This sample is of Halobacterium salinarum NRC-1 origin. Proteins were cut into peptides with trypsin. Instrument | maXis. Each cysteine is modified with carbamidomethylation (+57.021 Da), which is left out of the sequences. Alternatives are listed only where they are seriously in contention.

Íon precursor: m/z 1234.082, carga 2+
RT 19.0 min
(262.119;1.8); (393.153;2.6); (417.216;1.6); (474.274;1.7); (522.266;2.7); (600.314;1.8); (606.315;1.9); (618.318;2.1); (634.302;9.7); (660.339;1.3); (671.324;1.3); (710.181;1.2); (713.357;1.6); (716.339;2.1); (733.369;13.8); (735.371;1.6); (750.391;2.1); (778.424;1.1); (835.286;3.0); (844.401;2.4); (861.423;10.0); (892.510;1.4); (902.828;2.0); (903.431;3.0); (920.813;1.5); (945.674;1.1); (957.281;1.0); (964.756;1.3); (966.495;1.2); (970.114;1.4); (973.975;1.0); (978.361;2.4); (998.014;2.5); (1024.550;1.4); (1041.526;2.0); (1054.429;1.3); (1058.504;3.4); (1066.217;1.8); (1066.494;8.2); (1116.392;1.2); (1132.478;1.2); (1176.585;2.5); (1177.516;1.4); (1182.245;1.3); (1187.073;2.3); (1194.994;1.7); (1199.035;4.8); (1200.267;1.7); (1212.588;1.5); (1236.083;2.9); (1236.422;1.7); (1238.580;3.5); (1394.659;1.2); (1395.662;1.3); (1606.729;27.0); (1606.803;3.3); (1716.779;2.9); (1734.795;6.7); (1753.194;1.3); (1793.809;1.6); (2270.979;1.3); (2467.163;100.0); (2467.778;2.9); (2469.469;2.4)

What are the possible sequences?
NFMQLVQPDNTIYGGETAANGAR
Conf.: 0.99
Alternative assignments: none close

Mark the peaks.
ion	m/z
precursor	2467.163
y16	1606.729
b6	733.369
b7	861.423
b5	634.302
y11	1066.494
y17	1734.795
y10	903.431
y17-H2O	1716.779
b3	393.153
b7-NH3	844.401
b6-NH3	716.339
b2	262.119
y4	417.216
y14 13C	1395.662
y7	660.339
y14	1394.659
y19++	973.975

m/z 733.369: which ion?
The ion b6 gives the peak at m/z 733.369; it corresponds to the first 6 residues (NFMQLV), charge 1+.

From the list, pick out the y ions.
y4, y7, y10, y11, y14, y16, y17 and y19.

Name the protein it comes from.
Dipeptide ABC transporter dipeptide-binding (dppA, Q9HMW9), residues 192 to 214; the same sequence is also encoded elsewhere (other genes: 1).